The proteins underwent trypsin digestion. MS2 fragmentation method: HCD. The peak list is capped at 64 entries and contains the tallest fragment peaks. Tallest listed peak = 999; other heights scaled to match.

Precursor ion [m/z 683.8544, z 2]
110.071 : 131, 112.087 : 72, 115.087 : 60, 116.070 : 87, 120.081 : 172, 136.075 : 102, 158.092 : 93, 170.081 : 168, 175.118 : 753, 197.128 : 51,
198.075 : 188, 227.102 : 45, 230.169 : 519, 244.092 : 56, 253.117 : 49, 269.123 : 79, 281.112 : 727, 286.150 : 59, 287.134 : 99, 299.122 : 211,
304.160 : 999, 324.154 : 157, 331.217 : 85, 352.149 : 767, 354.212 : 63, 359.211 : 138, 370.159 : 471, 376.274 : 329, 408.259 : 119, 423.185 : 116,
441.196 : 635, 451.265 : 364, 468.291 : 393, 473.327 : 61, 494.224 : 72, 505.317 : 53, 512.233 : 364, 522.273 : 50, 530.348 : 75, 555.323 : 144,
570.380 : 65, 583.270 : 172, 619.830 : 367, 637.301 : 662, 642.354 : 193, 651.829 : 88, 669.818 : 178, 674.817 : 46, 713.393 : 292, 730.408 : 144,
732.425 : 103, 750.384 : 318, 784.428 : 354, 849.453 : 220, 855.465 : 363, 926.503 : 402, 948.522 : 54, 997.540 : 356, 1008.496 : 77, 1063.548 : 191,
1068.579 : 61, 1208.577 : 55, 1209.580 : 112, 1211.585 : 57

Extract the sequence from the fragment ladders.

Charge 2+ and m/z 683.8544 put the neutral mass of the precursor at 1365.694 Da.

y ions: C-terminus first, starting mass water plus a proton (19.018):
y1 175.118: +156.100 = R
y2 304.160: +129.042 = E
y(n) 730.408: +426.248 = residues not identified by this step
y(n) 1008.496: +278.088 = maybe D + Y, or M + M(+15.99); order not shown
From the final y ion to the whole peptide (MH+): 358.21 = E with the terminal +229.16

In the b series, reading runs from the N-terminus and begins at a proton (1.007):
b1 359.211: +358.204 = E with the terminal +229.16
b2 522.273: +163.062 = Y
b3 637.301: +115.028 = D
b4 750.384: +113.083 = L/I
b5 849.453: +99.069 = V
b6 948.522: +99.069 = V
b7 1063.548: +115.026 = tentatively D
How far from the last b ion to MH+ minus water? 285.14 = maybe E + R, or V + W; order not shown

Reading, N- to C-terminus: [+229.1629]-EYDLVV<115.026>ER (unresolved stretches are given as masses). I and L are not distinguished.

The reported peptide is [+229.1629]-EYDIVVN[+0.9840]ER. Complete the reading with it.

N[+0.9840] accounts for the 115.026 gap (calc. 115.027).
Total: 1365.698 Da calculated, 1365.694 Da from the precursor.

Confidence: 99%
Assignments: 112.087 imm. R-NH3, 136.075 imm. Y, 158.092 y1-NH3, 175.118 y1, 230.169 intact tag, 286.150 y2-H2O, 287.134 y2-NH3, 304.160 y2, 331.217 a1, 359.211 b1, 522.273 b2, 637.301 b3, 730.408 y6, 750.384 b4, 849.453 b5, 948.522 b6, 1008.496 y8, 1063.548 b7